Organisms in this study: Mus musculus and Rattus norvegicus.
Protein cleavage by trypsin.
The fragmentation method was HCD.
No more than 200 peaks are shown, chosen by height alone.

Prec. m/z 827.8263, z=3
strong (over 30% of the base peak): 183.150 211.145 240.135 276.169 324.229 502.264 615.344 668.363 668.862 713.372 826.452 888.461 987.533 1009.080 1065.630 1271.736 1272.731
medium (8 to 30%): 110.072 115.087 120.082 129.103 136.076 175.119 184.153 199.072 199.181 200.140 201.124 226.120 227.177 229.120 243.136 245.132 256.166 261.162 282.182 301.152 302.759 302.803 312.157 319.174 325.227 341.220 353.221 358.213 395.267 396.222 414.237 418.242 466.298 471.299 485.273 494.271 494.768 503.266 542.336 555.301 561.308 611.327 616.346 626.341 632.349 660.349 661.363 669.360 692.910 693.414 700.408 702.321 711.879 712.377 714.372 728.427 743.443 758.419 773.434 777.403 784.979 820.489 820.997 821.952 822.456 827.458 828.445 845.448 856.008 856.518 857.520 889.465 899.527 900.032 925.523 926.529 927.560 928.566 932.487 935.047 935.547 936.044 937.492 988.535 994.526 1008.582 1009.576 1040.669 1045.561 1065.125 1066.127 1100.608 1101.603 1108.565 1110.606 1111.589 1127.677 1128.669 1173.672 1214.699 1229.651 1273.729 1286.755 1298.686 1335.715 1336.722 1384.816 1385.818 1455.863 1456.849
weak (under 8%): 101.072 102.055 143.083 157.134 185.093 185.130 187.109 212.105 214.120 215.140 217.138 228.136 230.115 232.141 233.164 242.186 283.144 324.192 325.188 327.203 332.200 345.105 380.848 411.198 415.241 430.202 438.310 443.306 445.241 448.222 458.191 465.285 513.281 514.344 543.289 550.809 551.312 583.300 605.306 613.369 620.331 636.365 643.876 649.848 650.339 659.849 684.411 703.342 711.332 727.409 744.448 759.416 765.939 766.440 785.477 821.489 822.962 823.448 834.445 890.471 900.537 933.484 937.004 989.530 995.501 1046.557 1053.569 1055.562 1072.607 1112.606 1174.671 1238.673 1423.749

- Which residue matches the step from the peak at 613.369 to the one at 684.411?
  A difference of 71.042 is observed; it matches alanine (A), residue mass 71.037.

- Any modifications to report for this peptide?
  Negative.

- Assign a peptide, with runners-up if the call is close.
  AAPILFASAALALGSSLALKLPETR (99%)

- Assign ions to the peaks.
  y1 (175.119); y2 (276.169); y4 (502.264); y5 (615.344); y6 (743.443); y7 (856.518); y8 (927.560); y10 (1127.677); y11 (1214.699); y12 (1271.736); y12^2 (636.365); y13 (1384.816); y13^2 (692.910); y14 (1455.863); y14^2 (728.427); y15^2 (784.979); y16^2 (820.489); y17^2 (856.008); y18^2 (899.527); y19^2 (935.047); y20^2 (1008.582); y21^2 (1065.125); b2 (143.083); b3 (240.135); b4 (353.221); b5 (466.298); b6 (613.369); b7 (684.411); a2 (115.087); a5 (438.310); int. ASA-H2O (212.105); int. ASA (230.115); int. AAL (256.166); int. API (282.182); int. ASAA (301.152); int. PIL (324.229); int. AALA (327.203); int. LFA (332.200); int. APIL (395.267); int. PILF (471.299); int. PILFA (542.336); immonium E (102.055); immonium F (120.082); y4 M+1 (503.266); y5 M+1 (616.346); y13^2 M+1 (693.414); y6 M+1 (744.448); y15^2 M+1 (785.477); y16^2 M+1 (820.997); y7 M+1 (857.520); y18^2 M+1 (900.032); y18^2 M+2 (900.537); y8 M+1 (928.566); y19^2 M+1 (935.547); y19^2 M+2 (936.044); y20^2 M+1 (1009.080); y20^2 M+2 (1009.576); y21^2 M+1 (1065.630); y21^2 M+2 (1066.127); y12 M+1 (1272.731); y12 M+2 (1273.729); y13 M+1 (1385.818)
Probable co-eluting peptide: RNELFLDVLESVNLLMSPQGQVLSAHVSGR/4 at m/z 827.95, with y2 (232.141); y3 (319.174); y4 (418.242); b4 (513.281); y5 (555.301); y6 (626.341); b5 (660.349); y7 (713.372); b6 (773.434); y8 (826.452); b7 (888.461); y9 (925.523); b8 (987.533); b9 (1100.608); y11 (1110.606); b10 (1229.651); y13 (1335.715)